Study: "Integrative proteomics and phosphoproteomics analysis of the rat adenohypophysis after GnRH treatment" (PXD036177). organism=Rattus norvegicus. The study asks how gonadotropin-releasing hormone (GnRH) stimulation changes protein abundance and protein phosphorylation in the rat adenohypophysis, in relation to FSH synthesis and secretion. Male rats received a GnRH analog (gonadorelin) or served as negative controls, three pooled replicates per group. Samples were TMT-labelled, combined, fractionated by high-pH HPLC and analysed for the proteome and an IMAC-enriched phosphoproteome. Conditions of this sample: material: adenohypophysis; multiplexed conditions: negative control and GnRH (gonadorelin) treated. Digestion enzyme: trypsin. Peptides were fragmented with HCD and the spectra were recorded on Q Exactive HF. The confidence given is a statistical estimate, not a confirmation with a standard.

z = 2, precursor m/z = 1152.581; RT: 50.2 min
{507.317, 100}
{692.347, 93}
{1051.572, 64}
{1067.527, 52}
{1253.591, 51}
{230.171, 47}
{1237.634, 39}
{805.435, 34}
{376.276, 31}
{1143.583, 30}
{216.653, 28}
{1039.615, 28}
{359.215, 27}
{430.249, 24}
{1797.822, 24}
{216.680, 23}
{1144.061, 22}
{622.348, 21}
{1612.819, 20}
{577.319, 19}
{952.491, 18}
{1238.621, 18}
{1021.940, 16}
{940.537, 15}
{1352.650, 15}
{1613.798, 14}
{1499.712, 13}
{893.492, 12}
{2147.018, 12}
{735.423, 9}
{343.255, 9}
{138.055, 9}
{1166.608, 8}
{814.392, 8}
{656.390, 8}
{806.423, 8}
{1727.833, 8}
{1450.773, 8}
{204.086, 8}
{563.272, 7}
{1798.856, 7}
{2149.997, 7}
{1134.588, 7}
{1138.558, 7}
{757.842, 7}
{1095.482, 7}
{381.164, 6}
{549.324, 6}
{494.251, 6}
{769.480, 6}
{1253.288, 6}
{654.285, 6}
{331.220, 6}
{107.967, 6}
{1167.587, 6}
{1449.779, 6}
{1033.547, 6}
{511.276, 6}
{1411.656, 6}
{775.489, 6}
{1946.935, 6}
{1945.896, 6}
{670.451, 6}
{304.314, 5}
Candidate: [TMT6plex]-EAFDLFDADGTGTIDMK[TMT6plex]
Conf.: very high
Could also be: n/a
Calculated mass: 2303.1397 Da
Matched intensity: 71%
Cleavages seen: 14 of 16
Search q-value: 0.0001
Precursor neutral mass: 2303.147 Da
Assigned peaks:
* 230.171 = cleaved tag
* 331.220 = a1
* 359.215 = b1
* 376.276 = y1
* 430.249 = b2
* 507.317 = y2
* 549.324 = a3
* 577.319 = b3
* 622.348 = y3
* 692.347 = b4
* 735.423 = y4
* 805.435 = b5
* 893.492 = y6
* 952.491 = b6
* 1033.547 = y8-H2O
* 1051.572 = y8
* 1067.527 = b7
* 1138.558 = b8
* 1143.583 = precursor-H2O++
* 1144.061 = precursor-NH3++
* 1166.608 = y9
* 1237.634 = y10
* 1253.591 = b9
* 1352.650 = y11
* 1411.656 = b11
* 1499.712 = y12
* 1612.819 = y13
* 1727.833 = y14
* 1797.822 = b15